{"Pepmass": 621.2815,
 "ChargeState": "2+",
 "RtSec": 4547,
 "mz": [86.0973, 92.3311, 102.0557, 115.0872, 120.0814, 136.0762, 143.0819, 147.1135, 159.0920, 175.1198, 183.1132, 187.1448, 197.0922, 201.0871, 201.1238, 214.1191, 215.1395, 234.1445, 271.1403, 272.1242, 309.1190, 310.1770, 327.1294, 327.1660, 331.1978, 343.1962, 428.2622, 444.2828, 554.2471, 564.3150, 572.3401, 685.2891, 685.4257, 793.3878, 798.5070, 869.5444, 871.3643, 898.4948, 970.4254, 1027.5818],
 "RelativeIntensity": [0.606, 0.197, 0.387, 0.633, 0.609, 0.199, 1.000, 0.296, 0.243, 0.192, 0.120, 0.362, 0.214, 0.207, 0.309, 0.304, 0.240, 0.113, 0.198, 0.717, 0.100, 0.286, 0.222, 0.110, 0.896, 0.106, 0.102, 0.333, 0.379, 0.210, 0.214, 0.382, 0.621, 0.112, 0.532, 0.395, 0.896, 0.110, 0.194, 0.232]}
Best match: AAEVWMDEYK
Match confidence: near certain
Modifications: none | Elemental formula: C56H80N12O18S | Error: +4.0 ppm | Share of listed intensity explained: 41% | Observed mass: 1240.548 Da
Marked peaks: imm(E) at 102.06; a2 at 115.09; imm(Y) at 136.08; b2 at 143.08; y1 at 147.11; imm(W) at 159.09; b3 at 272.12; y2 at 310.18; y4 at 554.25; y5 at 685.29; y6 at 871.36; y7 at 970.43
Likely co-fragmented peptide: VNGTAIIQLPSK (2+, m/z 620.87): b2 at 214.12; y2 at 234.14; b3 at 271.14; y3 at 331.20; y4 at 444.28; y5 at 572.34; y6 at 685.43; y7 at 798.51; y8 at 869.54

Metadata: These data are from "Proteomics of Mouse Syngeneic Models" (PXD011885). Species: Mus musculus. Ten commonly used mouse syngeneic tumor models were characterised by proteomics, alongside genomics and transcriptomics, to compare them with human tumors for immuno-oncology model selection. Cells grown in vitro and tumors grown in immunocompetent strain-matched mice were split into membrane-enriched and soluble fractions. These runs are membrane fractions, one per model. Lysis in 100 mM sodium carbonate; 20,000 g pellet as membrane fraction solubilised in RIPA; FASP digestion with trypsin/LysC; nano-LC C18 EASY-Spray column on Q Exactive, label-free (LFQ). Recorded for this sample: strain: F9; tumor type: teratocarcinoma; extract: membrane-enriched fraction. Cleaved with trypsin. Instrument used: Q Exactive. Fragmentation used: HCD.